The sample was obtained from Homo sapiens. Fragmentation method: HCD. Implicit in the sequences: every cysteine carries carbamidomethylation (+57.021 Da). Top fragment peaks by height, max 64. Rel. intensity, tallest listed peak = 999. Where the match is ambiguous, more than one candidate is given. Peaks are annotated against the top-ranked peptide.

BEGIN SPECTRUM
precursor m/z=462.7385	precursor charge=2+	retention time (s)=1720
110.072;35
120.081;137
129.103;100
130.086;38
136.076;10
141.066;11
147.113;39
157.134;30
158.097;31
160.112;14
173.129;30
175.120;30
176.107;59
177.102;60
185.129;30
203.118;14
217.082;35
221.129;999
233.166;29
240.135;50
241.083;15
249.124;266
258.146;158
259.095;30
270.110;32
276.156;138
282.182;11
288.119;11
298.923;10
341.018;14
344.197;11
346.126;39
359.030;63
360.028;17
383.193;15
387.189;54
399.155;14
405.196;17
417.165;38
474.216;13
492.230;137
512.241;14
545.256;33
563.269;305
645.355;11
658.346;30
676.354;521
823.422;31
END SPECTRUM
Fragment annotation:
m/z 147.113: y1
m/z 276.156: y2
m/z 405.196: y3
m/z 492.230: y4
m/z 563.269: y5
m/z 676.354: y6
m/z 823.422: y7
m/z 249.124: b2
m/z 129.103: y1-H2O
m/z 130.086: y1-NH3
m/z 258.146: y2-H2O
m/z 387.189: y3-H2O
m/z 474.216: y4-H2O
m/z 545.256: y5-H2O
m/z 658.346: y6-H2O
m/z 344.197: b3-H2O
m/z 221.129: a2
m/z 157.134: int. IA-CO
m/z 185.129: int. IA
m/z 217.082: int. SE
m/z 241.083: int. EE-H2O
m/z 259.095: int. EE
m/z 270.110: int. ASE-H2O
m/z 288.119: int. ASE
m/z 346.126: int. SEE
m/z 417.165: int. ASEE
m/z 120.081: imm(F)
Best hit: TFIASEEK (99%)
Modified residues: none; Formula: C41H65N9O15; Calculated mass: 923.4600 Da; Precursor mass error: +2.6 ppm; Backbone bonds with an ion: 7 of 7; Neutral mass: 923.462 Da; Residues the ladder does not order: none